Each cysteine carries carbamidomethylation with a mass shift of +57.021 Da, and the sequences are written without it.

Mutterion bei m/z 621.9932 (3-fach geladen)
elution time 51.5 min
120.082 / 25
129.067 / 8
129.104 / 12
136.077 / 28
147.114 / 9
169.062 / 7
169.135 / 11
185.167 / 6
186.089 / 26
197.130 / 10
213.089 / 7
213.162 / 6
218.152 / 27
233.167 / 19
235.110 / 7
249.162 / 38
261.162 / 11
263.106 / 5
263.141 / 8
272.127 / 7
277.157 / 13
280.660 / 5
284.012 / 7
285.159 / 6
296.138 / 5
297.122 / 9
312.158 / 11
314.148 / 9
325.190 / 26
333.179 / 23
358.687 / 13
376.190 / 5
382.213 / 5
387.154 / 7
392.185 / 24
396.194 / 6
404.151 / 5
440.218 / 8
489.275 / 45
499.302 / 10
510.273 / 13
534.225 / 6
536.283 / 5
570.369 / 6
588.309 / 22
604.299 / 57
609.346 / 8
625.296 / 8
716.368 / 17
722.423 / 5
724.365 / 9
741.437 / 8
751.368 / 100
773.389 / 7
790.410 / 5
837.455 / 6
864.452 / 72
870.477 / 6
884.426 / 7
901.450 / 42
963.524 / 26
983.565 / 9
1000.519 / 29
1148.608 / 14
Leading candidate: LYDPVQGQVLFDGVDAK [0.99]
Modifications: none; Calculated mass: 1862.9414 Da; Explained intensity: 84%; Source protein: ATP-binding cassette sub-family B member 5 (ABCB5, Q2M3G0); Position in protein: 1066-1082; Protein's organism: Homo sapiens; Precursor neutral mass: 1862.958 Da; Order not shown by the fragments: L1-Y2, P4-V5, G13-V14
Peaks accounted for: F immonium (120.082), y1-H2O (129.104), Y immonium (136.077), y1 (147.114), int. PV-CO (169.135), int. VL-CO (185.167), int. QG (186.089), int. PV (197.130), int. DP (213.089), int. VL (213.162), y2 (218.152), int. LF-CO (233.167), int. FD-CO (235.110), a2 (249.162), int. LF (261.162), int. FD (263.106), int. DGV (272.127), b2 (277.157), int. VQG (285.159), int. DPV (312.158), int. QGQ (314.148), int. PVQ (325.190), y3 (333.179), y7(2+) (376.190), int. PVQG (382.213), int. DGVD (387.154), b3 (392.185), int. DPVQ (440.218), y5 (489.275), int. PVQGQ (510.273), b5 (588.309), y6 (604.299), b6 (716.368), y7 (751.368), b7 (773.389), y8 (864.452), b8-NH3 (884.426), b8 (901.450), y9 (963.524), b9 (1000.519), y11 (1148.608)

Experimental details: Sampled organism(s): Homo sapiens. Protease for the digest: trypsin. Fragmentation mode: HCD.